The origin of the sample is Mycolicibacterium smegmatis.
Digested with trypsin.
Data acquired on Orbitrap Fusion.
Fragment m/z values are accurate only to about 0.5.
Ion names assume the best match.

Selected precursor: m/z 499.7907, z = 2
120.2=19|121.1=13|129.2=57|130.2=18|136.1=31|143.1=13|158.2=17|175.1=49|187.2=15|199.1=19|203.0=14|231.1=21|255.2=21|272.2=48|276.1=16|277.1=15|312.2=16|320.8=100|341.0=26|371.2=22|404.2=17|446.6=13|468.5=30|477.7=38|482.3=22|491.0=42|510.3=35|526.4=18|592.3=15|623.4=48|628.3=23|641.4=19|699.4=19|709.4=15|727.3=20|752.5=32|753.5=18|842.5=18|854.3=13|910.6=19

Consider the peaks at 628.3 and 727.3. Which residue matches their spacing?
The step is 99.0; valine (V) has residue mass 99.1 and matches it.

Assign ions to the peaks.
129.2 → b_2
175.1 → y_1
272.2 → y_2
320.8 → y_5++
371.2 → y_3
491.0 → p-H2O++
510.3 → y_4-NH3
623.4 → y_5-NH3
628.3 → b_6
699.4 → a_7
709.4 → b_7-H2O
727.3 → b_7

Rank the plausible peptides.
AGTEIRVPR
Confidence: almost certain, 99%

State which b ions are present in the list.
b2, b6 and b7.

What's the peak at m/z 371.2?
At m/z 371.2: y_3, corresponding to the last 3 residues (VPR), charge 1+.

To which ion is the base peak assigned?
m/z 320.8: y_5++, the last 5 residues (IRVPR), charge 2+.

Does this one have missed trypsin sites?
1; cleavage was missed after R6.